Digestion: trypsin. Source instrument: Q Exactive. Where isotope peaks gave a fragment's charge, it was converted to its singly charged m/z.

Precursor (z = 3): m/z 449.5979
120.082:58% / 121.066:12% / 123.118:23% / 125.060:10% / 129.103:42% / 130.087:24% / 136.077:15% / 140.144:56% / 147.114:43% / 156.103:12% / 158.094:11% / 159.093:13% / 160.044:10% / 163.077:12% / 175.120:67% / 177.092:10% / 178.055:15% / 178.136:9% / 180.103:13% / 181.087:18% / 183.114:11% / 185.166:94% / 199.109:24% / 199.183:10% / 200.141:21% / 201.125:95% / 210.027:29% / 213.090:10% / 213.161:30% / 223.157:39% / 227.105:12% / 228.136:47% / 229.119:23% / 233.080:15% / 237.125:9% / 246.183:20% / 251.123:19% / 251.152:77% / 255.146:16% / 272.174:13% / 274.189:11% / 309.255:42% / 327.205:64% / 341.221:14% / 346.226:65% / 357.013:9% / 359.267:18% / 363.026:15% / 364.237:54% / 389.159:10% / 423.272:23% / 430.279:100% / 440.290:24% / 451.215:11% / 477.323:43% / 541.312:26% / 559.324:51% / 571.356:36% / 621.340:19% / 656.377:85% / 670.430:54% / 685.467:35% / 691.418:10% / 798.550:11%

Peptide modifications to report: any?
The answer is no.

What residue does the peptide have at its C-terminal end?
Residue: arginine (R).

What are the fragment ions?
{"y1 +R": 175.120, "y2 +V": 274.189, "y4 +GV": 430.279, "y5 +E": 559.324, "y6 +P": 656.377, "b2 +HL": 251.152, "b3 +L": 364.237, "b4 +L": 477.323, "b6 +VD": 691.418, "y1-NH3": 158.094, "y5-H2O": 541.312, "b3-H2O": 346.226, "a2": 223.157}

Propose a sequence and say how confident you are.
HLLLVDPEGVVR - 0.99

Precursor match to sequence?
Using the theoretical m/z of 449.5979, one obtains an error of +0.1 ppm.